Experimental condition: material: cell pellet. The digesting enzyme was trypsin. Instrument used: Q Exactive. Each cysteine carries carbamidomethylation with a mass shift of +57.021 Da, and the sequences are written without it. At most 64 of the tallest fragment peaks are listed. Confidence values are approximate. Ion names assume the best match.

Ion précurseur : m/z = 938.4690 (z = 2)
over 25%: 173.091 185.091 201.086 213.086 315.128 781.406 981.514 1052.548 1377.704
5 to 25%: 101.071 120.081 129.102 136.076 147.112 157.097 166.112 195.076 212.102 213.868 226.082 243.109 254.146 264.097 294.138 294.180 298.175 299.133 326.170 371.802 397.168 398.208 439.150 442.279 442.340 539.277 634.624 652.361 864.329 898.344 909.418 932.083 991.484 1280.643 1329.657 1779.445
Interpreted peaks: immonium F (120.081), y1-H2O (129.102), y1 (147.112), int PS-CO (157.097), a2 (173.091), int PS (185.091), b2 (201.086), int NP (212.102), int PD (213.086), y2 (294.180), int NPS (299.133), b3 (315.128), int PDI (326.170), int PSPD (397.168), y5 (539.277), y6 (652.361), y7 (781.406), y9 (981.514), y10 (1052.548), y12 (1280.643), y13 (1377.704)
Suggested sequence: AENPSPDIASIEISGTFK
Match confidence: high
Elemental formula: C82H130N20O30; Theoretical neutral mass: 1874.9262 Da; Bonds covered: 11 of 17; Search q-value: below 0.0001; Residues whose order the peaks leave open: A1-E2, P4-S5, D7-I8, S10-I11, S14-T16